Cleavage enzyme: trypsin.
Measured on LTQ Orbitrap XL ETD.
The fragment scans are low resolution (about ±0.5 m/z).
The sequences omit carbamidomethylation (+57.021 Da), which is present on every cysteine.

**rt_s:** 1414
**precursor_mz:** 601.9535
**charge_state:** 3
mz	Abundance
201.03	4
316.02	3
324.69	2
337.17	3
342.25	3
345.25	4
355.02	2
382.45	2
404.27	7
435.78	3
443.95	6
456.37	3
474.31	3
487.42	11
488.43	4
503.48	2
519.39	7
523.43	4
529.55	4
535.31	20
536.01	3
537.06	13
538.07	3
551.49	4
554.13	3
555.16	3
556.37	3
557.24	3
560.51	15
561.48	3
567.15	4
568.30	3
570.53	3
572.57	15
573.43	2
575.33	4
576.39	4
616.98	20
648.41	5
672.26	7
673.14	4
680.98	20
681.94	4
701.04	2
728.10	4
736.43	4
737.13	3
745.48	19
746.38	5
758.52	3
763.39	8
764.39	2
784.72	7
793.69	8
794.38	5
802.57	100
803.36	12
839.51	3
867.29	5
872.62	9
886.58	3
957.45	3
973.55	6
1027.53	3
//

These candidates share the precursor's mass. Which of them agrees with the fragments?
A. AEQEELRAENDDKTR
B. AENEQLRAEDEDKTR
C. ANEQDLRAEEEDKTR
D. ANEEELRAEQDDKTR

(B)
The counts of b and y ions that match are 8 for A, 17 for B, 11 for C and 9 for D.

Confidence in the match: 99%
Fragment matches: 802.57 -> y13++; 535.31 -> y13+++; 680.98 -> y11++; 616.98 -> y10++; 745.48 -> y12++; 560.51 -> y9++; 763.39 -> y6; 519.39 -> y4; 404.27 -> y3; 648.41 -> y5; 764.39 -> y6 M+1